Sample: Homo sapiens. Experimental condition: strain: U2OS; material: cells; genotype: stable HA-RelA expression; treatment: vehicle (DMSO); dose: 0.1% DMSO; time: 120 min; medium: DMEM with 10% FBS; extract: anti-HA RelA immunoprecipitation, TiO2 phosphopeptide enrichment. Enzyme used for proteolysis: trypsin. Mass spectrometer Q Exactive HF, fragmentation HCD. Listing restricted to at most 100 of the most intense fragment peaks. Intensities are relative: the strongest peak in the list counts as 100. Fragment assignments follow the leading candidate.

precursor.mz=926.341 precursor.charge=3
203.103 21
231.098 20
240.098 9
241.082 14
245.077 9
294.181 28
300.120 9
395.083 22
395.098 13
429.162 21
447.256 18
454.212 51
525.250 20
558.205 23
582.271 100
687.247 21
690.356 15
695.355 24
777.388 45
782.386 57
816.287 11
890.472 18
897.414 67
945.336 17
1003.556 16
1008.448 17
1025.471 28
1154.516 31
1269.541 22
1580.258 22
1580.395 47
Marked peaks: 294.181 y2 +FK, 454.212 y3 +C[Carbamidomethyl], 525.250 y4 +A, 582.271 y5 +G, 695.355 y6 +L, 782.386 y7 +S, 897.414 y8 +D, 1025.471 y9 +Q, 1154.516 y10 +E, 1269.541 y11 +D, 231.098 b2 +TE, 1008.448 y9-NH3, 300.120 b3-H3PO4, 429.162 b4-H3PO4, 558.205 b5-H3PO4, 687.247 b6-H3PO4, 816.287 b7-H3PO4, 945.336 b8-H3PO4, 203.103 a2, 245.077 DE internal
Top candidate: TES[Phospho]EEEEENAS[Phospho]LDEQDSLGAC[Carbamidomethyl]FK [95%]
Modifications: phosphorylation on S3, phosphorylation on S11 and carbamidomethylation on C21
Theoretical neutral mass: 2775.9984 Da
Backbone bonds with an ion: 11 of 22
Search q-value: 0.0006
Taxon: Homo sapiens
Residues whose order the peaks leave open: T1-E2, S3-L12, F22-K23